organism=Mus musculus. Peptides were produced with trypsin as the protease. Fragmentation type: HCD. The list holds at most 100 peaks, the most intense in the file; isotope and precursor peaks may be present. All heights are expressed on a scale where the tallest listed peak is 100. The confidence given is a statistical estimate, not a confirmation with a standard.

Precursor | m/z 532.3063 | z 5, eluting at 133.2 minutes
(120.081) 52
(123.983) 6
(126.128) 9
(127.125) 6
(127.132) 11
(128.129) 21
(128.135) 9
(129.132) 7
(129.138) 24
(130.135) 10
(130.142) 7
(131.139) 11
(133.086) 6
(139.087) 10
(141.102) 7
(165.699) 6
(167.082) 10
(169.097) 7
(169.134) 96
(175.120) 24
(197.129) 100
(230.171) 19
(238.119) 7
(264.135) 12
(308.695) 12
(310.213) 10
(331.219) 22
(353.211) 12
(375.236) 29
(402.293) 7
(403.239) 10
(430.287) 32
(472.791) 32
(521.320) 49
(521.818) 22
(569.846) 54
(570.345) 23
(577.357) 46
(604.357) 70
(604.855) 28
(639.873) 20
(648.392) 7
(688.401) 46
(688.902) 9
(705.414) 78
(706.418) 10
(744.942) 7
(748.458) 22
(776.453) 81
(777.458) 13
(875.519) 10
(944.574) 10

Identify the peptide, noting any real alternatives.
(tmt)-TVFAGAVPVLPAS(ph)PPPK(tmt)DSLR
Match probability: 0.99
Close rivals: none in contention

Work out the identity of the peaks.
y1: 175.120
y3: 375.236
y6: 944.574
y6++: 472.791
y7++: 521.320
y8++: 569.846
b1: 331.219
b2: 430.287
b3: 577.357
b4: 648.392
b5: 705.414
b6: 776.453
b7: 875.519
y9-H3PO4++: 604.357
y10-H3PO4++: 639.873
y11-H3PO4++: 688.401
y12-H3PO4++: 744.942
a2: 402.293
a6: 748.458
PA-CO internal: 141.102
PA internal: 169.097
VP-CO internal: 169.134
VP internal: 197.129
PVL internal: 310.213
PK(tmt)D internal: 570.345
F immonium: 120.081
whole tag: 230.171
tag reporter: 126.128
tag reporter: 127.125
tag reporter: 127.132
tag reporter: 128.129
tag reporter: 128.135
tag reporter: 129.132
tag reporter: 129.138
tag reporter: 130.135
tag reporter: 130.142
tag reporter: 131.139
y7++ isotope: 521.818
y9-H3PO4++ isotope: 604.855
y11-H3PO4++ isotope: 688.902
b5 isotope: 706.418
b6 isotope: 777.458

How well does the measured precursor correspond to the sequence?
The expected m/z is 532.3025, making the error +7.2 ppm.

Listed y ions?
y1, y3, y6, y7 and y8.

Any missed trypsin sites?
Missed after K17; count 1.

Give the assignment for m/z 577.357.
The ion b3 gives the peak at m/z 577.357; it corresponds to the first 3 residues (TVF), charge 1+.